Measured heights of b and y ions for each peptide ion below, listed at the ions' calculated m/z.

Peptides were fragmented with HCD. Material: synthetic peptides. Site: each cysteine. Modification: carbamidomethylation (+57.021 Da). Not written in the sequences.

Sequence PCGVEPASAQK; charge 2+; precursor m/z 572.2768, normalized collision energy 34
#1 147.1128(21) = y1
#2 258.0907(65) = b2
#3 275.1714(12) = y2
#4 315.1122(29) = b3
#5 346.2085(10) = y3
#6 414.1806(22) = b4
#7 433.2405(12) = y4
#8 504.2776(6) = y5
#9 523.7504(15) = y10++
#10 543.2231(25) = b5
#11 601.3304(100) = y6
#12 711.3130(10) = b7
#13 730.3730(33) = y7
#14 798.3451(8) = b8
#15 829.4414(11) = y8
#16 869.3822(9) = b9
#17 886.4629(85) = y9
#18 1046.4935(49) = y10

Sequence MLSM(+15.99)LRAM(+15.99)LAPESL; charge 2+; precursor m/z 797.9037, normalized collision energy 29
#1 132.1019(8) = y1
#2 219.1339(20) = y2
#3 245.1318(10) = b2
#4 445.2293(100) = y4
#5 483.7321(12) = b8++
#6 516.2664(9) = y5
#7 540.2742(8) = b9++
#8 575.7927(7) = b10++
#9 732.3835(4) = y13++
#10 966.4570(10) = b8
#11 1003.5241(8) = y9
#12 1079.5410(10) = b9
#13 1150.5781(91) = b10
#14 1376.6735(5) = b12

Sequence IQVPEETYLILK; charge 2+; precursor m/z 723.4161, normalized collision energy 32
#1 147.1128(2) = y1
#2 242.1499(100) = b2
#3 260.1969(3) = y2
#4 341.2183(11) = b3
#5 373.2809(2) = y3
#6 375.7416(1) = y6++
#7 438.2711(1) = b4
#8 486.3650(3) = y4
#9 553.3106(12) = y9++
#10 602.8448(2) = y10++
#11 649.4283(2) = y5
#12 750.4760(2) = y6
#13 879.5186(2) = y7
#14 1008.5612(2) = y8
#15 1073.5514(1) = b9
#16 1105.6140(27) = y9
#17 1204.6824(6) = y10
#18 1332.7410(1) = y11

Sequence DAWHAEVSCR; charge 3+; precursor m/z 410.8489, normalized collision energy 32
#1 168.0784(1) = y2++
#2 175.1190(29) = y1
#3 187.0713(17) = b2
#4 211.5945(6) = y3++
#5 261.1287(2) = y4++
#6 335.1496(22) = y2
#7 422.1816(100) = y3
#8 429.6980(68) = y7++
#9 510.2096(7) = b4
#10 521.2501(40) = y4
#11 522.7376(11) = y8++
#12 558.2562(1) = y9++
#13 581.2466(8) = b5
#14 650.2927(39) = y5
#15 710.2892(9) = b6
#16 721.3298(100) = y6
#17 858.3887(13) = y7

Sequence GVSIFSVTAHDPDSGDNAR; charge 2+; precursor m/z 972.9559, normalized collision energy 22
#1 360.1990(16) = y3
#2 619.2794(43) = y6
#3 831.3591(100) = y8
#4 894.9110(11) = y17++
#5 946.3861(44) = y9
#6 999.5258(32) = b10
#7 1083.4449(35) = y10
#8 1114.5527(54) = b11
#9 1154.4821(28) = y11
#10 1255.5298(40) = y12
#11 1326.6324(37) = b13
#12 1441.6302(9) = y14
#13 1585.7129(13) = b16